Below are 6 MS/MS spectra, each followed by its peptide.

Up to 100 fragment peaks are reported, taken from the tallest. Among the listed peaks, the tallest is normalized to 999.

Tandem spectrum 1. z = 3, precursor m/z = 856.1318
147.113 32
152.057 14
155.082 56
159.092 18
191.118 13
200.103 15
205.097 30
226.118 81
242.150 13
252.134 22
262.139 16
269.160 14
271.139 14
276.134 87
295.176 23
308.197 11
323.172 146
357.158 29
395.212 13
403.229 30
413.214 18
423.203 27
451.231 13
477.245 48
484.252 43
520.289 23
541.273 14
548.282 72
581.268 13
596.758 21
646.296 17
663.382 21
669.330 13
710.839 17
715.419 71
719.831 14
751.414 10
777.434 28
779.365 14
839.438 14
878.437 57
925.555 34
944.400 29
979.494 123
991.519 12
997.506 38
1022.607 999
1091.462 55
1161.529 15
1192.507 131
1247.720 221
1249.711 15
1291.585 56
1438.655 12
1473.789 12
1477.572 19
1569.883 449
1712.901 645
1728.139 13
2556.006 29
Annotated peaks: y1 = 147.113 | y7 = 715.419 | y9 = 925.555 | y10 = 1022.607 | y13 = 1247.720 | y17 = 1569.883 | b3 = 200.103 | b4 = 271.139 | b6 = 413.214 | b7 = 484.252 | b8 = 541.273 | b9 = 669.330 | b13 = 997.506 | b13-18 = 979.494 | int(PG) = 155.082 | int(PGA) = 226.118 | int(PPG) = 252.134 | int(PPL) = 308.197 | int(PPGA) = 323.172 | int(PGMA) = 357.158 | int(PGAPGA) = 451.231 | int(PPGAPG) = 477.245
Plausible peptides:
- GAAAAAAGQAGTVPPGAPGAPPLPGMAIVK (90%)
Backbone bonds with an ion: 12 of 29 | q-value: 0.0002 | Measured neutral mass: 2565.374 Da

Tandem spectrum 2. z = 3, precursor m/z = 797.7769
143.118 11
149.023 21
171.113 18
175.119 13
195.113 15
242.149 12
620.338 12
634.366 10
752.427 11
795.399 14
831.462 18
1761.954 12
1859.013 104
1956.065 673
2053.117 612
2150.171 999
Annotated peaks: y1 = 175.119 | y6 = 634.366 | y17 = 1761.954 | y18 = 1859.013 | y19 = 1956.065 | y20 = 2053.117 | y21 = 2150.171 | b2 = 171.113 | b3 = 242.149 | a2 = 143.118 | int(PP) = 195.113
Plausible peptides:
- GLAPPPPTSATPSLLSNRPPPPAR (90%)
Backbone bonds with an ion: 8 of 23 | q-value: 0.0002 | Measured neutral mass: 2390.309 Da

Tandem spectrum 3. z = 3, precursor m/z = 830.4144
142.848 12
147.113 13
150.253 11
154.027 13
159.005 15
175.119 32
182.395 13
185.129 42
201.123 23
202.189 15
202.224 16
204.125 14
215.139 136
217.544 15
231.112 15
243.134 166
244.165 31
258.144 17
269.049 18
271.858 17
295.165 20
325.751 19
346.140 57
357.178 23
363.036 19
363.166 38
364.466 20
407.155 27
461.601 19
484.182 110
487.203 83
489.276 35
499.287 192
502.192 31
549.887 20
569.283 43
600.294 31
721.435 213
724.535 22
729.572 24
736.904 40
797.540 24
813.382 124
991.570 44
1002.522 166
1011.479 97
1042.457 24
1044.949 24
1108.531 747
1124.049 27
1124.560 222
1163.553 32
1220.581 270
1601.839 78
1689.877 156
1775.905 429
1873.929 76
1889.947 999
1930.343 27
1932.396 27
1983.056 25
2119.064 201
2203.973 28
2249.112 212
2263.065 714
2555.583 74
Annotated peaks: y1 = 175.119 | y15 = 1601.839 | y17 = 1775.905 | y18 = 1889.947 | y21^2 = 1124.049 | b2 = 243.134 | b4 = 487.203 | a2 = 215.139
Plausible peptides:
- LEEDINSSMTNSTAASRPPVTLR (90%)
Backbone bonds with an ion: 6 of 22 | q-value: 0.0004 | Measured neutral mass: 2488.221 Da

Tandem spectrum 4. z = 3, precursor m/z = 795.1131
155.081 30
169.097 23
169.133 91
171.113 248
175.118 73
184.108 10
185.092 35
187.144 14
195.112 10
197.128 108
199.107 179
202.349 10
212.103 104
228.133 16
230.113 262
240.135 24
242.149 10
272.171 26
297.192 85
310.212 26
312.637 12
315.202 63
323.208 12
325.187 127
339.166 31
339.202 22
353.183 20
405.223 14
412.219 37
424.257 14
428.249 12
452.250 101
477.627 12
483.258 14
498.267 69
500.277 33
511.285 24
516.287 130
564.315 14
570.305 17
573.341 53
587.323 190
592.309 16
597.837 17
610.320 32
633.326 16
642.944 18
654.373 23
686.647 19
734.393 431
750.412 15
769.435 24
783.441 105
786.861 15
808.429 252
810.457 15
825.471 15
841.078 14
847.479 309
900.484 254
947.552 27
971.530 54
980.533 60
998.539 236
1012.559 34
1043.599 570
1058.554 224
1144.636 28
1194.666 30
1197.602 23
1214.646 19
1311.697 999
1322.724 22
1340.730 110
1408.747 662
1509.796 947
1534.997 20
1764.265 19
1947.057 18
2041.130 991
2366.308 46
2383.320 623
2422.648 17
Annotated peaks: y1 = 175.118 | y5 = 516.287 | y6 = 587.323 | y7 = 734.393 | y8 = 847.479 | y10 = 1043.599 | y11 = 1144.636 | y19 = 2041.130 | b3 = 230.113 | b13 = 1340.730 | b16^2 = 825.471 | y11-17^2 = 564.315 | y12-17 = 1214.646 | y19-17^2 = 1012.559 | b3-18 = 212.103 | b4-18 = 325.187 | b13-18 = 1322.724 | p = 2383.320 | int(KPA) = 297.192 | int(PVI) = 310.212 | int(PKP) = 323.208
Plausible peptides:
- GATIPYRPKPASTPVIFAGGQVR (90%)
Backbone bonds with an ion: 9 of 22 | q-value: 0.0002 | Measured neutral mass: 2382.317 Da

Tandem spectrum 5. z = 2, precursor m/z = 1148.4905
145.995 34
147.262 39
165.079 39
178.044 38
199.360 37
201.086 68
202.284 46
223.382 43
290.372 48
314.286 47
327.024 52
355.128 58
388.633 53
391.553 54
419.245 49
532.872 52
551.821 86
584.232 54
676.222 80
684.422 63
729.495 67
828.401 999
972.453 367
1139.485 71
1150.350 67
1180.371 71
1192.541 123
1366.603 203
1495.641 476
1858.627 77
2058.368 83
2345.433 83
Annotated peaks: y7 = 828.401 | y9 = 972.453 | y11 = 1192.541 | y13 = 1366.603 | y14 = 1495.641 | b2 = 201.086 | p-18^2 = 1139.485
Plausible peptides:
- AEENNSGVESSGYGSPGPTWDR (90%)
Backbone bonds with an ion: 6 of 21 | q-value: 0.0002 | Measured neutral mass: 2294.966 Da

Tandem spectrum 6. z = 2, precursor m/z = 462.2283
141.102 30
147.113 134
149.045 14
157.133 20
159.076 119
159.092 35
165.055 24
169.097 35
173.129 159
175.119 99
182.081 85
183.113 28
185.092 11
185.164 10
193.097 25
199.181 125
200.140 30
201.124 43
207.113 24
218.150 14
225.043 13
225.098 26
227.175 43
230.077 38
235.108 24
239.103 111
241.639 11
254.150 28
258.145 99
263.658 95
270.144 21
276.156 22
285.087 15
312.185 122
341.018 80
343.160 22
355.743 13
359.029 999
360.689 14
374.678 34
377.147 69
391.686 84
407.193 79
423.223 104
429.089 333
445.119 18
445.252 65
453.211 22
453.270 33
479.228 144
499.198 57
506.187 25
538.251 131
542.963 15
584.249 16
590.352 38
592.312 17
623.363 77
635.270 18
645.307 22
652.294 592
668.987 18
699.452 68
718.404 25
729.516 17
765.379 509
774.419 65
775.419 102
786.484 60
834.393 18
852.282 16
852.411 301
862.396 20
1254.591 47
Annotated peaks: y1 = 147.113 | y2 = 276.156 | y3 = 423.223 | y4 = 538.251 | y5 = 652.294 | y6 = 765.379 | y7 = 852.411 | b2 = 159.076 | y2-18 = 258.145 | y5-17 = 635.270 | y6-17^2 = 374.678 | y7-18 = 834.393 | b3-18 = 254.150 | int(LND) = 343.160 | int(NDF) = 377.147 | int(NDFE) = 506.187
Plausible peptides:
- ASLNDFEK (99%)
Backbone bonds with an ion: 7 of 7 | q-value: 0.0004 | Measured neutral mass: 922.442 Da

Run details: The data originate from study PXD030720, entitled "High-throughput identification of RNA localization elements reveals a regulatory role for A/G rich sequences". Sample species: Mus musculus. The peptides result from digestion with trypsin. Analysis was carried out on Q Exactive HF. Charge deconvolution was applied to those fragments whose charge was readable.